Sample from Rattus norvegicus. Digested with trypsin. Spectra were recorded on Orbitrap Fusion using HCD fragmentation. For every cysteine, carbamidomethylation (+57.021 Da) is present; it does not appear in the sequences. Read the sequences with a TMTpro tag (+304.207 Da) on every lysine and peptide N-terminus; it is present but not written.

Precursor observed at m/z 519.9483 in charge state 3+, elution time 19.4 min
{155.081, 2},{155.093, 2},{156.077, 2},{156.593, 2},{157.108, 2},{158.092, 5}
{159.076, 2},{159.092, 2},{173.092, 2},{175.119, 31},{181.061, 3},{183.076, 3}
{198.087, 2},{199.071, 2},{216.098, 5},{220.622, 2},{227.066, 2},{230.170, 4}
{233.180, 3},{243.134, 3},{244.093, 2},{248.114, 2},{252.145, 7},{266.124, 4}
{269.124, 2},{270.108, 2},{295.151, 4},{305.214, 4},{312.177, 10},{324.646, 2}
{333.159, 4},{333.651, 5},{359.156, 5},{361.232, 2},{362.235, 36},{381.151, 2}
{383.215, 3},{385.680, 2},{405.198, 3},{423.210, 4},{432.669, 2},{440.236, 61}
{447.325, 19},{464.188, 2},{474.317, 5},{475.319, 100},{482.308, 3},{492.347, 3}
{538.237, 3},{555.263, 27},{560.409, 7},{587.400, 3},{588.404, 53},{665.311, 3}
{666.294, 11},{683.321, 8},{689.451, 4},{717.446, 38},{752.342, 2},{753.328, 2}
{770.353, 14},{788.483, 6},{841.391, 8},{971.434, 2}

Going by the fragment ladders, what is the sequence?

At charge 3+, a precursor m/z of 519.9483 gives a neutral mass of 1556.823 Da.

Series: y; read from: C-terminus; start: water plus a proton (19.018):
y1 175.119: +156.101 = R
y2 312.177: +137.058 = H
y3 383.215: +71.038 = A
y4 440.236: +57.021 = G
y5 555.263: +115.027 = D
y6 683.321: +128.058 = Q
y7 770.353: +87.032 = S
y8 841.391: +71.038 = A
From the last y ion to the intact peptide (MH+): 716.44 = a stretch of undetermined residues

b ions, from the N-terminus, starting at a proton (1.007):
b1 362.235: +361.228 = G with the terminal +304.21
b2 475.319: +113.084 = L/I
b3 588.404: +113.085 = L/I
b4 717.446: +129.042 = E
b5 788.483: +71.037 = A

The spectrum matches GLLEASQDGAHR, whose calculated mass is 1556.823 Da. The ladders do not distinguish L from I.

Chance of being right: 99%
Peaks accounted for:
175.12,y1
312.18,y2
156.59,y2++
383.22,y3
440.24,y4
220.62,y4++
555.26,y5
683.32,y6
770.35,y7
385.68,y7++
841.39,y8
362.24,b1
475.32,b2
588.40,b3
717.45,b4
788.48,b5
157.11,y1-H2O
158.09,y1-NH3
295.15,y2-NH3
423.21,y4-NH3
538.24,y5-NH3
665.31,y6-H2O
666.29,y6-NH3
333.16,y6-H2O++
333.65,y6-NH3++
752.34,y7-H2O
753.33,y7-NH3
447.33,a2
560.41,a3
689.45,a4
159.08,internal-AS
198.09,internal-SQ-H2O
216.10,internal-SQ
243.13,internal-LE
244.09,internal-QD
266.12,internal-GAH
381.15,internal-DGAH
305.21,whole tag